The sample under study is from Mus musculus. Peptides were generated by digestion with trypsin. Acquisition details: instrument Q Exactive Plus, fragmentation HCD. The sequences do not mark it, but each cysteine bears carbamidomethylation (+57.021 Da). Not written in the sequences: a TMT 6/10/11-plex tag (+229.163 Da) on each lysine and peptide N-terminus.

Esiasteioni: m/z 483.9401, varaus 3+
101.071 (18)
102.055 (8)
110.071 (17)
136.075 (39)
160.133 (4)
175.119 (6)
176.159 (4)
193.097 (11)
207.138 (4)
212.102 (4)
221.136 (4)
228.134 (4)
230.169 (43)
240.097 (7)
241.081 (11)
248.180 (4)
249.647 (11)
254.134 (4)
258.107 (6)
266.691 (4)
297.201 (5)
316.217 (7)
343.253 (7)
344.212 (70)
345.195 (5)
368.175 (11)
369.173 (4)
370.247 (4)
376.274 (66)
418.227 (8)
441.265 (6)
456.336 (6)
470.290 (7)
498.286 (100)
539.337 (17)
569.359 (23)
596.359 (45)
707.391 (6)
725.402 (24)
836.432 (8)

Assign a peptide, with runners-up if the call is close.
1. NPGVQEGYK - 0.99

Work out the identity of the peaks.
y1 (376.27); y2 (539.34); y3 (596.36); b1 (344.21); b2 (441.27); b3 (498.29); y4-H2O (707.39); y5-H2O++ (418.23); a1 (316.22); a3 (470.29); prec++ (725.40); internal-VQ (228.13); internal-QE-H2O (240.10); internal-QE (258.11); Q immonium (101.07); E immonium (102.06); Y immonium (136.08); intact tag (230.17)

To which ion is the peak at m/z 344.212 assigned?
m/z 344.212 is due to b1, that is, the first residue (N), charge 1+.

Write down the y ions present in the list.
y1, y2 and y3.

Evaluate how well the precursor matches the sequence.
The m/z calculates to 483.9416, so the error is -3.1 ppm.

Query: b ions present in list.
b1, b2 and b3.